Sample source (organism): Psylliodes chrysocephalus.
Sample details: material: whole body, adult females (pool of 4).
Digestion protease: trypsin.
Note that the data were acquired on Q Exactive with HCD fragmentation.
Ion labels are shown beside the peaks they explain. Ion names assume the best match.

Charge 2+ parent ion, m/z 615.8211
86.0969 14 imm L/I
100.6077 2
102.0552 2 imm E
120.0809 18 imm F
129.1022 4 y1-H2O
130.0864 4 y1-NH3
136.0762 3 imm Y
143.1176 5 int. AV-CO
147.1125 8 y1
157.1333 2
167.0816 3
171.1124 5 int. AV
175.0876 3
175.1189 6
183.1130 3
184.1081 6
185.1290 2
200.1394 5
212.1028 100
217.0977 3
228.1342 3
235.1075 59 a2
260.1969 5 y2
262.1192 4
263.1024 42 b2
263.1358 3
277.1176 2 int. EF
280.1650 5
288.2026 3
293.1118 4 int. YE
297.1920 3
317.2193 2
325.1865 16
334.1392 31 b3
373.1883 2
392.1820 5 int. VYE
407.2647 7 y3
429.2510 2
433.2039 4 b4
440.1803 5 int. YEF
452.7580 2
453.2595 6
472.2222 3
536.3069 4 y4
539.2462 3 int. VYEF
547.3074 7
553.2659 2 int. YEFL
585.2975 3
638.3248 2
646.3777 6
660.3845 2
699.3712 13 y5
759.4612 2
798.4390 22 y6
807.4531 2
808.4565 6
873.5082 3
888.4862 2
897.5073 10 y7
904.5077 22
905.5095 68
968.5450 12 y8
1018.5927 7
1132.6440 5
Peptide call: DFAVVYEFLK
Probability: 99%
Alternatives: none in contention
PTMs: none; Error: -4.5 ppm; Backbone bonds with an ion: 8 of 9; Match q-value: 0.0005; Source protein: 3-hydroxyisobutyrate dehydrogenase (PSYICH_LOCUS6988, A0A9P0GDR8); Protein positions: 299-308; Observed mass: 1229.628 Da; Residues whose order the peaks leave open: D1-F2